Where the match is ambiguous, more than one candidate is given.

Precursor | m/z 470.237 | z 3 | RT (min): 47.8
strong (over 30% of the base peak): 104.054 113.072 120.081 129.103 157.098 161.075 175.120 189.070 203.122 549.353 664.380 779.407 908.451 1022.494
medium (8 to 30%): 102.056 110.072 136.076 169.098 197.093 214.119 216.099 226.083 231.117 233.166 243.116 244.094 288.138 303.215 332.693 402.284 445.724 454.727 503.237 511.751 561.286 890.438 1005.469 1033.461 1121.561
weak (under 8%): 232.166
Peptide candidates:
#1 VGMVNEDDFVKR (very high)
PTMs: none | Elemental formula: C60H97N17O20S | Calculated mass: 1407.6816 Da | Matched intensity: 87% | Cleavages seen: 10 of 11 | Protein: Glutamate synthase (NADPH) large chain (KsCSTR_24380, Q1Q3W5) | Precursor neutral mass: 1407.689 Da
Fragment matches:
* 102.06 = imm(E)
* 104.05 = imm(M)
* 120.08 = imm(F)
* 129.10 = a(2)
* 157.10 = b(2)
* 161.08 = internal GM-CO
* 175.12 = y(1)
* 189.07 = internal GM
* 203.12 = internal MV-CO
* 214.12 = internal VN
* 216.10 = internal NE-CO
* 226.08 = internal NE-H2O
* 231.12 = internal MV
* 244.09 = internal NE
* 288.14 = b(3)
* 303.22 = y(2)
* 332.69 = y(5)^2
* 402.28 = y(3)
* 445.72 = y(7)-H2O^2
* 454.73 = y(7)^2
* 503.24 = y(8)-NH3^2
* 511.75 = y(8)^2
* 549.35 = y(4)
* 561.29 = y(9)^2
* 664.38 = y(5)
* 779.41 = y(6)
* 890.44 = y(7)-H2O
* 908.45 = y(7)
* 1005.47 = y(8)-NH3
* 1022.49 = y(8)
* 1121.56 = y(9)

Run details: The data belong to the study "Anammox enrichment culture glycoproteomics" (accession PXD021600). Species listed for the study: Candidatus Kuenenia stuttgartensis and Candidatus Brocadia sapporoensis. Bead-beating lysis, TCA precipitation, reduction/alkylation, trypsin digestion, HLB desalting, optional ZIC glycopeptide enrichment or in-gel digestion; nanoLC C18 on Q Exactive Plus, DDA top10 (MS2 17K or 140K resolution). Protease: trypsin. These are HCD spectra.